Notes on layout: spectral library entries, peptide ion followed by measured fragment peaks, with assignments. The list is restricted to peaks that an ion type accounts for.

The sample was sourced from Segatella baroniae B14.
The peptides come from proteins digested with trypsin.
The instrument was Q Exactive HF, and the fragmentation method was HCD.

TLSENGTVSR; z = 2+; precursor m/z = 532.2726
74.06 4 a1
84.05 7 Imm-E-H2O
86.10 11 Imm-L/I
87.06 2 Imm-N
102.06 3 Imm-E
158.09 1 y1-NH3
173.13 2 int(LS-CO)
175.12 5 y1
187.14 100 a2
189.09 5 int(SE-CO)
199.07 1 int(SE-H2O)
201.12 1 int(LS)
215.14 19 b2
216.10 2 int(EN-CO)
217.08 5 int(SE)
244.09 1 int(EN)
262.15 5 y2
284.16 3 b3-H2O
302.17 3 b3
331.12 1 int(SEN)
361.22 3 y3
413.20 1 b4-H2O
416.70 1 y8-NH3++
462.27 3 y4
519.29 14 y5
523.27 4 precursor-H2O++
616.31 6 y6-NH3
633.33 22 y6
744.36 2 y7-H2O
745.35 2 y7-NH3
762.38 11 y7
831.40 5 y8-H2O
832.39 5 y8-NH3
849.41 77 y8
962.49 1 y9
Confidence: confident

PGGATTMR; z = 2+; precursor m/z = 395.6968
70.07 100 Imm-P
104.05 1 Imm-M
127.09 8 a2
155.08 10 b2
158.09 2 y1-NH3
175.12 9 y1
212.10 6 b3
255.15 2 a4
283.14 2 b4
289.13 2 y2-NH3
306.16 1 y2
390.18 1 y3-NH3
407.21 2 y3
508.25 5 y4
579.29 2 y5
636.31 10 y6
676.30 1 y7-NH3
693.33 32 y7
Confidence: confident